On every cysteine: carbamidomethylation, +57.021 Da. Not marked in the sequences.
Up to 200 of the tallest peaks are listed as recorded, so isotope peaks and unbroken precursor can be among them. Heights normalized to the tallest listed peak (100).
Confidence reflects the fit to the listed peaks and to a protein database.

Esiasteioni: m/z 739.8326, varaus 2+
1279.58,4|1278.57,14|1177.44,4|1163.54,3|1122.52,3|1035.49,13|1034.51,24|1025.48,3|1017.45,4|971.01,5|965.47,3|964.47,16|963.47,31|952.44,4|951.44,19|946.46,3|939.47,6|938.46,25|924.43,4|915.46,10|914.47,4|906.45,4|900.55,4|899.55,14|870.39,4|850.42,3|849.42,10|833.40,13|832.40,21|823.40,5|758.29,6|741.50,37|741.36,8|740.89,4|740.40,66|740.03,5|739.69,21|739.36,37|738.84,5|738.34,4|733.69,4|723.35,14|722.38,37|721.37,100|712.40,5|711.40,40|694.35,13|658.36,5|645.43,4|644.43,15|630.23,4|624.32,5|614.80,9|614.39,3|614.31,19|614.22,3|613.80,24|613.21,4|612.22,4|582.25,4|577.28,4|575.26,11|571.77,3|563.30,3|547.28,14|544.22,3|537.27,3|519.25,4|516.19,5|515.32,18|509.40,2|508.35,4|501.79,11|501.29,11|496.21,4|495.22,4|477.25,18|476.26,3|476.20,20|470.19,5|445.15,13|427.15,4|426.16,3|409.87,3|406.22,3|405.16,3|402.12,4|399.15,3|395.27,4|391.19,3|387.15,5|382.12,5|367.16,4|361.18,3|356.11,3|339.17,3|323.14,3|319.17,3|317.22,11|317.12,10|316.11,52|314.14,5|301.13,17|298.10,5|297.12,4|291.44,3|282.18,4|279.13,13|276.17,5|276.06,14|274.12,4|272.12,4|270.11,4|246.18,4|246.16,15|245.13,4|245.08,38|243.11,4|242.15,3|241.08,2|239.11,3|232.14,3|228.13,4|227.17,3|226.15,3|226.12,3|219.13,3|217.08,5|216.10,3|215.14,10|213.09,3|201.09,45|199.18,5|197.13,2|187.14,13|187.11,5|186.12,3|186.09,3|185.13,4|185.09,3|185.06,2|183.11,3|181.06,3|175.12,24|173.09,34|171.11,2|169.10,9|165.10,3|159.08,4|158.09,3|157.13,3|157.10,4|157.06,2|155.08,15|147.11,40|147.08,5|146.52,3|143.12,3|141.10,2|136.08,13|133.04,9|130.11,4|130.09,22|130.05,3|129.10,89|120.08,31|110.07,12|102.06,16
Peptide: AEDEANQPFCAVK
How sure: 99%
Molecular formula: C62H95N17O23S
Precursor error: -0.1 ppm
Matched intensity: 43%
Cleavages seen: 11 of 12
Protein match: Protein kinase C delta type (PRKCD, Q05655)
Taxon: Homo sapiens
Observed mass: 1477.651 Da
Order taken from the database: A1-E2
Labelled peaks:
ion	m/z
y1	147.11
y2	246.18
y3	317.22
y4	477.25
y5	624.32
y6	721.37
y6^2	361.18
y7	849.42
y8	963.47
y9	1034.51
y10	1163.54
y11	1278.57
b2	201.09
b3	316.11
b4	445.15
b5	516.19
b6	630.23
b7	758.29
y1-18	129.10
y1-17	130.09
y7-17	832.40
y8-17	946.46
b3-18	298.10
b4-18	427.15
b6-18	612.22
b6-17	613.21
a2	173.09
internal-ANQ	314.14
internal-PFCA	476.20
internal-PFCAV	575.26
Imm-E	102.06
Imm-F	120.08
Imm-C(cam)	133.04
y1-18 isotope	130.11
b3 isotope	317.12
y6 isotope	722.38
y7-17 isotope	833.40
y7 isotope	850.42
y11 isotope	1279.58

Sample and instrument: Sampled organism(s): Homo sapiens. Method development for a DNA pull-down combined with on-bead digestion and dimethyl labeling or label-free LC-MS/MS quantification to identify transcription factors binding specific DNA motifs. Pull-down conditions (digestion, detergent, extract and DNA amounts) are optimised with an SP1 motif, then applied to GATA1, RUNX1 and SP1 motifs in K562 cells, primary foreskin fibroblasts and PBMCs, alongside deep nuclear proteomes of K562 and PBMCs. The sample: material: peripheral blood mononuclear cell nuclear extract; treatment: none (nuclear proteome); extract: nuclear extract, FASP digest; method: label-free, UPS2 spike-in. Fragmented using HCD.